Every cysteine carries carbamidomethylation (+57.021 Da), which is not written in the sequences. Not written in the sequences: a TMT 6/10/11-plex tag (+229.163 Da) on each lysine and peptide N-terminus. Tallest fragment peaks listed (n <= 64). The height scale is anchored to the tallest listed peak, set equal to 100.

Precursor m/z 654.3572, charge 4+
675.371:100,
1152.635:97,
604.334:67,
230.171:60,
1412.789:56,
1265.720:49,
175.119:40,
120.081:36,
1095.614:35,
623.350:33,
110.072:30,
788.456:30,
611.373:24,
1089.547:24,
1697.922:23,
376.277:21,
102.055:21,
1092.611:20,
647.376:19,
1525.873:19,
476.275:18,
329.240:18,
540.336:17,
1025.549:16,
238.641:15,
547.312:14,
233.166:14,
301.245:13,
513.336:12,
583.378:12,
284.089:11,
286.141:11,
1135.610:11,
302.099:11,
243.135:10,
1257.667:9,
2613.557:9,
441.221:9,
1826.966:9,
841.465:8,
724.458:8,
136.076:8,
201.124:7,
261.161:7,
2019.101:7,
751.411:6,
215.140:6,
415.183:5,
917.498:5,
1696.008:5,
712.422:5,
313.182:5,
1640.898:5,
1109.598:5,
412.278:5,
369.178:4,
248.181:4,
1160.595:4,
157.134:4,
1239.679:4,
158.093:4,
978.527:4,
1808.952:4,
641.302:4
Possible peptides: {"VM(+15.99)AGALEGDIFIGPKAEEHR": "very likely, 85%", "VM(+15.99)AGALEGDLFIGPKAEEHR": "long shot, 15%"}
Modified residues: oxidation on M2
Formula: C110[13C]8H190N28[15N]2O34S
Mass error: +0.2 ppm
Matched intensity: 83%
Precursor neutral mass: 2613.400 Da
Residues the ladder does not order: P14-K15, A16-E17, E18-H19
Ion assignments (best match): 102.055 = immonium E, 110.072 = immonium H, 120.081 = immonium F, 158.093 = y1-NH3, 175.119 = y1, 215.140 = internal LE-CO, 230.171 = tag ion, 233.166 = internal IF-CO, 243.135 = internal LE, 261.161 = internal IF, 284.089 = internal EGD-H2O, 286.141 = internal GDI, 301.245 = a1, 302.099 = internal EGD, 329.240 = b1, 412.278 = b2-CH4SO, 415.183 = internal LEGD, 441.221 = y3, 476.275 = b2, 540.336 = b4-CH4SO, 547.312 = b3, 583.378 = internal GPKA, 604.334 = b4, 611.373 = b5-CH4SO, 641.302 = y5, 647.376 = a5, 675.371 = b5, 724.458 = b6-CH4SO, 788.456 = b6, 917.498 = b7, 1025.549 = y17-H2O++, 1089.547 = b9, 1095.614 = y7, 1135.610 = y8-NH3, 1152.635 = y8, 1265.720 = y9, 1412.789 = y10, 1525.873 = y11, 1640.898 = y12, 1697.922 = y13, 1808.952 = y14-H2O, 1826.966 = y14

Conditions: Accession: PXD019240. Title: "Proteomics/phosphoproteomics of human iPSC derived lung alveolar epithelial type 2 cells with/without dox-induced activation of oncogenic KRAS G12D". Derived from Homo sapiens. Protein cleavage by trypsin. Recorded on Q Exactive HF-X. Peaks come from MaxQuant's processed lists, in which most multiply charged fragments are given as 1+.